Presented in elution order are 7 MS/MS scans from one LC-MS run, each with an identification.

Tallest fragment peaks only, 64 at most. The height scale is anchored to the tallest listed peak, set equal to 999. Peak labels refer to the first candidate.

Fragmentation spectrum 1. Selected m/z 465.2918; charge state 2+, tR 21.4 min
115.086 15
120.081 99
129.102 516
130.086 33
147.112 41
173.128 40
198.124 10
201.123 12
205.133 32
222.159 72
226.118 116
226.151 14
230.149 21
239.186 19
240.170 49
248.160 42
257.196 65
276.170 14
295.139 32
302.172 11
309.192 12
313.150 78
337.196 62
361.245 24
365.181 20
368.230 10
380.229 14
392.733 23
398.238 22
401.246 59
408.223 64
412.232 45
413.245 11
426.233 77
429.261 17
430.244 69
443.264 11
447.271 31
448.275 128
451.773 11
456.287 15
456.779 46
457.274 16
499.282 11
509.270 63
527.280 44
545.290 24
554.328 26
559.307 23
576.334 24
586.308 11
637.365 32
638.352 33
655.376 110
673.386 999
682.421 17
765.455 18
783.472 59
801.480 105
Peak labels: 147.112 y1 +K, 248.160 y2 +T, 361.245 y3 +L, 448.275 y4 +S, 576.334 y5 +Q, 673.386 y6 +P, 337.196 y6^2, 801.480 y7 +K, 401.246 y7^2, 257.196 b2 +KK, 682.421 b6, 783.472 b7 +T, 129.102 y1-H2O, 130.086 y1-NH3, 230.149 y2-H2O, 559.307 y5-NH3, 655.376 y6-H2O, 392.733 y7-NH3^2, 239.186 b2-H2O, 240.170 b2-NH3, 276.170 b5-H2O^2, 765.455 b7-H2O, 456.287 precursor-H2O^2, 456.779 precursor-NH3^2, 173.128 internal-SL-CO, 198.124 internal-PQ-CO, 201.123 internal-SL, 226.118 internal-PQ, 295.139 internal-PQS-H2O, 302.172 internal-SLT, 313.150 internal-PQS, 426.233 internal-PQSL, 527.280 internal-PQSLT
Putative peptide: KKPQSLTK, secure
PTMs: none
Formula: C41H76N12O12
Error: -1.6 ppm
Matched intensity: 79%
Backbone bonds with an ion: 7 of 7

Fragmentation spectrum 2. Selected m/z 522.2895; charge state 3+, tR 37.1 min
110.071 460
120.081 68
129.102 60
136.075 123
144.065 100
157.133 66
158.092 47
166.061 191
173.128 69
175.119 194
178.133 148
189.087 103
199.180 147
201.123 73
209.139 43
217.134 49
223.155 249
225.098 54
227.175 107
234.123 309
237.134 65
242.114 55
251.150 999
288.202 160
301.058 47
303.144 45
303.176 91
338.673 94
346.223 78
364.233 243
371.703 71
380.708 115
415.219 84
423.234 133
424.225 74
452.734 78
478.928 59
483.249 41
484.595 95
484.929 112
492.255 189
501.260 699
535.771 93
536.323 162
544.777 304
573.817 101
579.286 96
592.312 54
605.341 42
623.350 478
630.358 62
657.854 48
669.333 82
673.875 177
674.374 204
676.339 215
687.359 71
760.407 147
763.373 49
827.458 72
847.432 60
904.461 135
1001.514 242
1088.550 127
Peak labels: 175.119 y1 +R, 423.234 y3 +FT, 536.323 y4 +L, 623.350 y5 +S, 760.407 y6 +H, 380.708 y6^2, 847.432 y7 +S, 424.225 y7^2, 904.461 y8 +G, 452.734 y8^2, 1001.514 y9 +P, 501.260 y9^2, 1088.550 y10 +S, 544.777 y10^2, 657.854 y12^2 +LL, 484.595 y13^3 +H, 251.150 b2 +LH, 364.233 b3 +L, 158.092 y1-NH3, 605.341 y5-H2O, 303.176 y5-H2O^2, 371.703 y6-H2O^2, 415.219 y7-H2O^2, 492.255 y9-H2O^2, 535.771 y10-H2O^2, 592.312 y11-H2O^2, 346.223 b3-H2O, 223.155 a2, 173.128 internal-LS-CO, 199.180 internal-LL-CO, 201.123 internal-LS, 225.098 internal-SH, 227.175 internal-LL, 242.114 internal-SPG, 579.286 internal-PGSHSL, 110.071 immonium H, 120.081 immonium F, 484.929 y13^3 isotope
Putative peptide: LHLLSPGSHSLFTR, secure
PTMs: none
Formula: C71H113N21O19
Error: -3.5 ppm
Matched intensity: 71%
Backbone bonds with an ion: 12 of 13

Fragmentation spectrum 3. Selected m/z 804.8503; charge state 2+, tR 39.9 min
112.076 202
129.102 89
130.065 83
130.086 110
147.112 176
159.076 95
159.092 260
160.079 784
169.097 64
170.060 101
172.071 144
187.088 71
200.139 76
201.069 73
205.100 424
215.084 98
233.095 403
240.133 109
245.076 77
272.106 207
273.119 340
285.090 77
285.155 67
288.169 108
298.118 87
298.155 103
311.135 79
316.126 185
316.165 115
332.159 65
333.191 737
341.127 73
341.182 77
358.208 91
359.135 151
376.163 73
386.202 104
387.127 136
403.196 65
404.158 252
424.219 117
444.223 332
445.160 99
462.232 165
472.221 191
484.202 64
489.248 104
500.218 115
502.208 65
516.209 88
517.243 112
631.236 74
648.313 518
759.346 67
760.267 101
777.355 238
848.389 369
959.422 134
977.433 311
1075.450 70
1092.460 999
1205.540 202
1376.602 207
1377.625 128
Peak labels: 147.112 y1 +K, 333.191 y2 +W, 462.232 y3 +E, 648.313 y4 +W, 777.355 y5 +E, 848.389 y6 +A, 977.433 y7 +E, 1092.460 y8 +D, 1205.540 y9 +I, 1376.602 y11 +GN, 233.095 b2 +MT, 404.158 b4 +GN, 517.243 b5 +I, 129.102 y1-H2O, 130.086 y1-NH3, 316.165 y2-NH3, 444.223 y3-H2O, 759.346 y5-H2O, 959.422 y7-H2O, 215.084 b2-H2O, 272.106 b3-H2O, 500.218 b5-NH3, 205.100 a2, 376.163 a4, 489.248 a5, 159.076 internal-TG, 172.071 internal-GN, 245.076 internal-DE, 273.119 internal-TGN, 285.155 internal-GNI, 298.118 internal-EW-H2O, 316.126 internal-EW, 386.202 internal-TGNI, 502.208 internal-WEW, 516.209 internal-EAEW, 159.092 immonium W
Putative peptide: MTGNIDEAEWEWK, secure
PTMs: none
Formula: C71H101N17O24S
Error: -4.1 ppm
Matched intensity: 70%
Backbone bonds with an ion: 10 of 12

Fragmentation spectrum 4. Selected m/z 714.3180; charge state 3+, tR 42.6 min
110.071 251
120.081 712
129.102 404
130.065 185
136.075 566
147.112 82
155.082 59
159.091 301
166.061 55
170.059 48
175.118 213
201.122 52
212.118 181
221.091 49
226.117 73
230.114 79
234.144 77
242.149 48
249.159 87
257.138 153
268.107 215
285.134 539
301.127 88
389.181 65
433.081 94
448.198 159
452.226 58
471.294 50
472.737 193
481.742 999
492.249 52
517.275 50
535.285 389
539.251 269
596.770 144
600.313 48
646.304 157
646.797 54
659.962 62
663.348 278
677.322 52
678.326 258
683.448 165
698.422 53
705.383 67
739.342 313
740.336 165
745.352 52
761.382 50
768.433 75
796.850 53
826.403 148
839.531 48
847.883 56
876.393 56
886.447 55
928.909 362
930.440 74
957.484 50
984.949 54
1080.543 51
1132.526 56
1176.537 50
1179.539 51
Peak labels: 175.118 y1 +R, 452.226 y3 +NY, 678.326 y5 +PE, 481.742 y7^2 +QR, 539.251 y8^2 +D, 596.770 y9^2 +D, 646.304 y10^2 +V, 739.342 y11^2 +W, 796.850 y12^2 +D, 928.909 y14^2 +YT, 285.134 b2 +FH, 448.198 b3 +Y, 472.737 y7-H2O^2, 257.138 a2, 301.127 internal-HY, 110.071 immonium H, 120.081 immonium F, 136.075 immonium Y, 159.091 immonium W
Putative peptide: FHYTDWVDDQRPENYR, secure
PTMs: none
Formula: C96H129N27O30
Error: -3.6 ppm
Matched intensity: 58%
Backbone bonds with an ion: 11 of 15

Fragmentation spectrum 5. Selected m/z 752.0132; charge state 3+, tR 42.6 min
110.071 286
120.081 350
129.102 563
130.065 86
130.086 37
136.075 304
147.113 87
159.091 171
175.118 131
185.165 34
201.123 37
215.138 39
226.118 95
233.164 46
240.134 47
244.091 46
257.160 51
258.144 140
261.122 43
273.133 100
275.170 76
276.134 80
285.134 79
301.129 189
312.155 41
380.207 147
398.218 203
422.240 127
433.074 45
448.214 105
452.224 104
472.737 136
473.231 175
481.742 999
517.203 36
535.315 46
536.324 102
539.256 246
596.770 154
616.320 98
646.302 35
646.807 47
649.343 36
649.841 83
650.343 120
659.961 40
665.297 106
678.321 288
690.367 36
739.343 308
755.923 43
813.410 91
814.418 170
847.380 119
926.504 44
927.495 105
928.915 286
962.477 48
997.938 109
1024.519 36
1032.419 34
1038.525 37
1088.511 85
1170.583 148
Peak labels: 175.118 y1 +R, 452.224 y3 +NY, 678.321 y5 +PE, 962.477 y7 +QR, 481.742 y7^2, 539.256 y8^2 +D, 596.770 y9^2 +D, 646.302 y10^2 +V, 739.343 y11^2 +W, 847.380 y13^2 +TD, 928.915 y14^2 +Y, 665.297 y15^3 +H, 398.218 b3 +LFH, 472.737 y7-H2O^2, 473.231 y7-NH3^2, 380.207 b3-H2O, 233.164 a2, 244.091 internal-DQ, 273.133 internal-HY-CO, 285.134 internal-FH, 301.129 internal-HY, 517.203 internal-HYTD, 110.071 immonium H, 120.081 immonium F, 136.075 immonium Y, 159.091 immonium W, 646.807 y10^2 isotope
Putative peptide: LFHYTDWVDDQRPENYR, secure
PTMs: none
Formula: C102H140N28O31
Error: -2.7 ppm
Matched intensity: 62%
Backbone bonds with an ion: 11 of 16

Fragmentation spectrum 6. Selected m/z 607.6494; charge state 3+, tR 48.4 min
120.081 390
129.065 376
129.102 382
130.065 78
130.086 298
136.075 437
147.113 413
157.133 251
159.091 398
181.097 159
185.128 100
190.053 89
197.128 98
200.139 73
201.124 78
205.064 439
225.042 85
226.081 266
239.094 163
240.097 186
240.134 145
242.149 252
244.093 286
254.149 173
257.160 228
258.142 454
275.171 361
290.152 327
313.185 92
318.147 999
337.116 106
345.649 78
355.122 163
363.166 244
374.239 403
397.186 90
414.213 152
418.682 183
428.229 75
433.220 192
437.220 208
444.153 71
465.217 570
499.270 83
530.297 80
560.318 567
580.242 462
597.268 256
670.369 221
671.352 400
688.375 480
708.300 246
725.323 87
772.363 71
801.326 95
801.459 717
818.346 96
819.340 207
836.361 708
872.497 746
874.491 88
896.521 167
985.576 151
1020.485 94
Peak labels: 147.113 y1 +K, 275.171 y2 +Q, 374.239 y3 +V, 560.318 y4 +W, 688.375 y5 +Q, 801.459 y6 +L, 872.497 y7 +A, 985.576 y8 +L, 205.064 b2 +M[Oxidation]G, 318.147 b3 +L, 465.217 b4 +F, 580.242 b5 +D, 708.300 b6 +Q, 836.361 b7 +Q, 1020.485 b9 +LA, 129.102 y1-H2O, 130.086 y1-NH3, 257.160 y2-H2O, 258.142 y2-NH3, 671.352 y5-NH3, 254.149 b3-CH4SO, 772.363 b7-CH4SO, 818.346 b7-H2O, 819.340 b7-NH3, 290.152 a3, 437.220 a4, 157.133 internal-LA-CO, 185.128 internal-LA, 242.149 internal-QL, 244.093 internal-DQ, 313.185 internal-QLA, 414.213 internal-QWV, 428.229 internal-LQW, 120.081 immonium F, 159.091 immonium W
Putative peptide: M[Oxidation]GLFDQQLALQWVQK, secure
PTMs: oxidation on M1
Formula: C83H129N21O23S
Error: -1.5 ppm
Matched intensity: 73%
Backbone bonds with an ion: 13 of 14

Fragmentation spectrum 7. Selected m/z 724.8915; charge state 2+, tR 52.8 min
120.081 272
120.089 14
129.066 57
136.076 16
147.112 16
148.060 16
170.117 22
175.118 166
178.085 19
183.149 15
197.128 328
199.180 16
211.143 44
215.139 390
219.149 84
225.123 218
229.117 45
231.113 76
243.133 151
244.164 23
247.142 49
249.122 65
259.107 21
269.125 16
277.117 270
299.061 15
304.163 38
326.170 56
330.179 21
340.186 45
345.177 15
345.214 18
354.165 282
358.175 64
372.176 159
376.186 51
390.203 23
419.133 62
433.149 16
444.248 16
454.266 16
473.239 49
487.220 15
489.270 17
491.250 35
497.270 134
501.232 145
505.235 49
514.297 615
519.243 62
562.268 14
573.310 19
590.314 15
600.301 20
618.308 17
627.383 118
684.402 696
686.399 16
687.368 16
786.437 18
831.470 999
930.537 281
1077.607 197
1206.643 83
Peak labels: 175.118 y1 +R, 304.163 y2 +E, 514.297 y4 +PL, 627.383 y5 +L, 684.402 y6 +G, 831.470 y7 +F, 930.537 y8 +V, 1077.607 y9 +F, 1206.643 y10 +E, 243.133 b2 +EI, 372.176 b3 +E, 519.243 b4 +F, 618.308 b5 +V, 497.270 y4-NH3, 225.123 b2-H2O, 354.165 b3-H2O, 501.232 b4-H2O, 600.301 b5-H2O, 215.139 a2, 491.250 a4, 590.314 a5, 183.149 internal-LP-CO, 211.143 internal-LP, 219.149 internal-FV-CO, 247.142 internal-FV, 249.122 internal-EF-CO, 259.107 internal-EF-H2O, 277.117 internal-EF, 340.186 internal-PLE, 358.175 internal-EFV-H2O, 376.186 internal-EFV, 390.203 internal-IEF, 489.270 internal-IEFV, 120.081 immonium F
Putative peptide: EIEFVFGLPLER, secure
PTMs: none
Formula: C69H105N15O19
Error: -1.8 ppm
Matched intensity: 84%
Backbone bonds with an ion: 9 of 11

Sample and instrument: Material from Homo sapiens was analysed. The data were collected using HCD fragmentation.